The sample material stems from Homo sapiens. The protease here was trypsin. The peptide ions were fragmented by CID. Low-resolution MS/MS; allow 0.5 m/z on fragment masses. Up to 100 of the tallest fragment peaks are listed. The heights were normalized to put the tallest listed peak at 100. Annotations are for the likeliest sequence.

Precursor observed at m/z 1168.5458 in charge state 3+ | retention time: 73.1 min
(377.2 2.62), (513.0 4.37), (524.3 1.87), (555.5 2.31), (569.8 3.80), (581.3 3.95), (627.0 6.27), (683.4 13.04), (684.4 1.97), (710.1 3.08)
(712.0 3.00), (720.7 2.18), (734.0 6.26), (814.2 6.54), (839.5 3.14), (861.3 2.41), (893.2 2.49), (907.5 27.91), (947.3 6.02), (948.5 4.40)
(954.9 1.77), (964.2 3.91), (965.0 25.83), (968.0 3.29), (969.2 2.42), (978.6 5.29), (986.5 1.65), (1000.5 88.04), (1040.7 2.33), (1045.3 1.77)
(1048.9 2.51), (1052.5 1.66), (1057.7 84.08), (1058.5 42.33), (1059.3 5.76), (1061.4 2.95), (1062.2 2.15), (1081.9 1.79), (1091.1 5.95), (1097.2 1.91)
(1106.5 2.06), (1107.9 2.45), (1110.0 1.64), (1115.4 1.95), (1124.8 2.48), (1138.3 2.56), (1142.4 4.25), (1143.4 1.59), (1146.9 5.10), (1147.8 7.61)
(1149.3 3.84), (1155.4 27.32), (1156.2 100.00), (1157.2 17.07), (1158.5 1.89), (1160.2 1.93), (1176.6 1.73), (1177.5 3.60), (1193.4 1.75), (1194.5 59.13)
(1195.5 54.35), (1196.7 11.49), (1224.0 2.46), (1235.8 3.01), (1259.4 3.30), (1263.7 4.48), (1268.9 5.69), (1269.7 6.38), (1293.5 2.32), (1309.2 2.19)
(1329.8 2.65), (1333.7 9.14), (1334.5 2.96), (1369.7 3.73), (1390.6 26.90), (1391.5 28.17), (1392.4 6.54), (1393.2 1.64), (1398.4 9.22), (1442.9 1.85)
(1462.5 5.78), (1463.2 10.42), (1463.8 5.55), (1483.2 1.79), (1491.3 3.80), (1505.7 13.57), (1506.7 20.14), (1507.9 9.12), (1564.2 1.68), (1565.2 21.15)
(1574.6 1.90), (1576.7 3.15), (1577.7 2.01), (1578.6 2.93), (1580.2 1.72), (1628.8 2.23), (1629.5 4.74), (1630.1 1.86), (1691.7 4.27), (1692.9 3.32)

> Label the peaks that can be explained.
y(4)	377.2
y(6)	581.3
y(8)	839.5
y(11)	1194.5
y(12)	1293.5
y(13)	1390.6
y(14)	1505.7
y(15)	1576.7
y(16)	1691.7
b(5)++	513.0
b(9)++	734.0
b(11)++	907.5
b(12)++	965.0
b(13)++	1000.5
b(14)++	1057.7
b(16)++	1155.4
b(18)++	1268.9
b(21)++	1462.5
b(24)++	1628.8
b(7)-NH3	1235.8
b(8)++ or b(2)-H2O	683.4
y(11) isotope	1195.5
y(13) isotope	1391.5
y(15) isotope	1577.7
y(16) isotope	1692.9

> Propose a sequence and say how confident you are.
{"[TMT6plex]-NK[TMT6plex]PPEIDITC[Carbamidomethyl]WDADPVPEEEEGFEGGD": "99%"}

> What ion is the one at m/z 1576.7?
m/z 1576.7, ion y(15), the last 15 residues (ADPVPEEEEGFEGGD), charge 1+.

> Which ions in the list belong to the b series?
b5, b9, b11, b12, b13, b14, b16, b18, b21 and b24.

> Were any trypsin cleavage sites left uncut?
None were missed.